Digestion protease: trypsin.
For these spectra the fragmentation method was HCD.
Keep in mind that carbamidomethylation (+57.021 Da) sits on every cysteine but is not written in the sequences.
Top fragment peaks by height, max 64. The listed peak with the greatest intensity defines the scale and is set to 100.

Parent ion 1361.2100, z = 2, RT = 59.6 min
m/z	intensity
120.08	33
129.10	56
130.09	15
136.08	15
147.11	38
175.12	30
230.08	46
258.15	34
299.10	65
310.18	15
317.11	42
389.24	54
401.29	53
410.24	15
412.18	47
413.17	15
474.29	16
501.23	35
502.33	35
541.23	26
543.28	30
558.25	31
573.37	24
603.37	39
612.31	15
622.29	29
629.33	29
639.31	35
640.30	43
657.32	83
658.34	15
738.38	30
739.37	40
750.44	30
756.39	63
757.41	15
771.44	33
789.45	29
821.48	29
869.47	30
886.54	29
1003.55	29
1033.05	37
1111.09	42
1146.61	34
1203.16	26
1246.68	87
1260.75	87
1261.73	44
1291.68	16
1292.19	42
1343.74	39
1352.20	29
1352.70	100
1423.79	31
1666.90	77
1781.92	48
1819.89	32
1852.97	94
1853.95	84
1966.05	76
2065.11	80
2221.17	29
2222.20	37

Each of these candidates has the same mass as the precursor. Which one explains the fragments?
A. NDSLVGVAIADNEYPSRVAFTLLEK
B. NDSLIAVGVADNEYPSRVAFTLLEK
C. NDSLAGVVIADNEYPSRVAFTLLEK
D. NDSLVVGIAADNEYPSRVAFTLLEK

C (NDSLAGVVIADNEYPSRVAFTLLEK). Matched b and y fragment ions: 19 for A, 18 for B, 26 for C and 17 for D.

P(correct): 0.99
Peak annotations:
147.11: y1
389.24: y3
502.33: y4
603.37: y5
750.44: y6
821.48: y7
1260.75: y11
1423.79: y12
1666.90: y14
1781.92: y15
1852.97: y16
1966.05: y17
2065.11: y18
1033.05: y18^2+
2221.17: y20
1111.09: y20^2+
1146.61: y21^2+
1203.16: y22^2+
1246.68: y23^2+
230.08: b2
317.11: b3
501.23: b5
558.25: b6
657.32: b7
756.39: b8
869.47: b9
129.10: y1-18
130.09: y1-17
258.15: y2-18
299.10: b3-18
412.18: b4-18
413.17: b4-17
541.23: b6-17
639.31: b7-18
640.30: b7-17
738.38: b8-18
739.37: b8-17
629.33: a7
1352.20: parent-18^2+
1352.70: parent-17^2+
120.08: imm(F)
136.08: imm(Y)